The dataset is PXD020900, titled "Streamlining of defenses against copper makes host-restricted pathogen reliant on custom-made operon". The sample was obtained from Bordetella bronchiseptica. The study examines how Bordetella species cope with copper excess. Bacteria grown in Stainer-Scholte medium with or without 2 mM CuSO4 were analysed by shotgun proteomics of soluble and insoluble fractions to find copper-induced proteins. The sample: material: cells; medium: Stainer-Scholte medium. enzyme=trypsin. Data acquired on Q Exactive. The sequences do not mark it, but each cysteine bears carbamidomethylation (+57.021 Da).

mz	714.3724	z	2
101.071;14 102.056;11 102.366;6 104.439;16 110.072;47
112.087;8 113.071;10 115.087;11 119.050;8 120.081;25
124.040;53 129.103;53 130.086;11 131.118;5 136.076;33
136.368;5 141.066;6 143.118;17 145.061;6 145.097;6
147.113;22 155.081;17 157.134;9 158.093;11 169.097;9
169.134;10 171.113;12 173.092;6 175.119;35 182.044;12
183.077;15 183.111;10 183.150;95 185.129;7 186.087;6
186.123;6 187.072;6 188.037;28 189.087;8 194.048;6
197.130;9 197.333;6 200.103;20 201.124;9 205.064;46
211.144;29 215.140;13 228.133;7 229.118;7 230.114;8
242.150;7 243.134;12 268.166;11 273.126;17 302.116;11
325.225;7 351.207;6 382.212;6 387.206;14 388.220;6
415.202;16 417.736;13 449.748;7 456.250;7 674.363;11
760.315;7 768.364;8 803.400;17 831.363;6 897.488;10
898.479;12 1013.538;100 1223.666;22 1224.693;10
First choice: GM[Oxidation]PLPLENGGVATR
ID confidence: fairly high, 90%
Modifications: oxidation on M2
Chemical formula: C60H102N18O20S
Precursor error: +4.5 ppm
Intensity explained: 28%
Backbone bonds with an ion: 6 of 13
Source protein: 3-beta hydroxysteroid dehydrogenase/isomerase family protein (L490_4997, A0ABR4RFC8)
Organism: Bordetella bronchiseptica
Observed mass: 1426.730 Da
Ions assigned: imm(E) 102.056, imm(R-NH3) 112.087, b2-CH4SO 141.066, y1-NH3 158.093, y1 175.119, b2 205.064, internal GVA 228.133, b3 302.116, a4 387.206, b4 415.202, y7 674.363, y8 803.400, y9-H2O 898.479, y10 1013.538, y12 1223.666